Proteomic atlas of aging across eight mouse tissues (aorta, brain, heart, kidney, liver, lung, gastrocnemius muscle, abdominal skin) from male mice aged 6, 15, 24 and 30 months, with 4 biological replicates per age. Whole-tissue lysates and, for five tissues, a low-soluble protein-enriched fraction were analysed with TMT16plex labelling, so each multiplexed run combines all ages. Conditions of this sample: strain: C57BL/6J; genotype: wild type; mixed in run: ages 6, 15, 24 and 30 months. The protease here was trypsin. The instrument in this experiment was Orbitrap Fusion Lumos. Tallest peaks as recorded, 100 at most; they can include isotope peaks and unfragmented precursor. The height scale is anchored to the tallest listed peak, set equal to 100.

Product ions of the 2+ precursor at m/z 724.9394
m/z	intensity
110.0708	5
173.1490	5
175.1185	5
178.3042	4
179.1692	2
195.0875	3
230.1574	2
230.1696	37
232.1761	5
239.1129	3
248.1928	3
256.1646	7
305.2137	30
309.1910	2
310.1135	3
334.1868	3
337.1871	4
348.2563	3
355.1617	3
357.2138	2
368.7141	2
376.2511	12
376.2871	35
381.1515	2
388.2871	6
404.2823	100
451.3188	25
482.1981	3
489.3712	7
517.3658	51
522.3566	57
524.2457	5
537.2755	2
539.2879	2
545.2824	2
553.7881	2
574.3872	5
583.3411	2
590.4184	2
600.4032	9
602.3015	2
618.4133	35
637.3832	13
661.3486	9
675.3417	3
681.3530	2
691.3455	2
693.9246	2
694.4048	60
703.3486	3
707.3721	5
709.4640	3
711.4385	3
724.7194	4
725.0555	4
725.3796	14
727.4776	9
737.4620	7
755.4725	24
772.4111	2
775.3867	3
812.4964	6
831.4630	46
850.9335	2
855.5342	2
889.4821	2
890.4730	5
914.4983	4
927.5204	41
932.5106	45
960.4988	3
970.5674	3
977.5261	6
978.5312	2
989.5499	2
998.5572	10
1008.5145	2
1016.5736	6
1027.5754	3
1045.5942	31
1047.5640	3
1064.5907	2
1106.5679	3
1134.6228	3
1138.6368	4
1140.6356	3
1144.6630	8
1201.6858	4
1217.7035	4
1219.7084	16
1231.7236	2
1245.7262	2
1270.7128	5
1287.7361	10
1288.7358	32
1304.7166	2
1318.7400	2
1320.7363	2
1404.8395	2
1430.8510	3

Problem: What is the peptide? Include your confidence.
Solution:
  [TMTpro]-VITHGDAK[TMTpro], probability 99%

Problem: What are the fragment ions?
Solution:
m/z 110.0708: imm(H)
m/z 195.0875: int HG
m/z 239.1129: int TH
m/z 305.2137: whole tag
m/z 310.1135: int HGD
m/z 376.2871: a1
m/z 381.1515: int HGDA
m/z 404.2823: b1
m/z 451.3188: y1
m/z 489.3712: a2
m/z 517.3658: b2
m/z 522.3566: y2
m/z 590.4184: a3
m/z 600.4032: b3-H2O
m/z 618.4133: b3
m/z 637.3832: y3
m/z 694.4048: y4
m/z 727.4776: a4
m/z 737.4620: b4-H2O
m/z 755.4725: b4
m/z 812.4964: b5
m/z 831.4630: y5
m/z 914.4983: y6-H2O
m/z 927.5204: b6
m/z 932.5106: y6
m/z 970.5674: a7
m/z 998.5572: b7
m/z 1027.5754: y7-H2O
m/z 1045.5942: y7

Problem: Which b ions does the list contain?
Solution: b1, b2, b3, b4, b5, b6 and b7.

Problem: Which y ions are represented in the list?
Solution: y1, y2, y3, y4, y5, y6 and y7.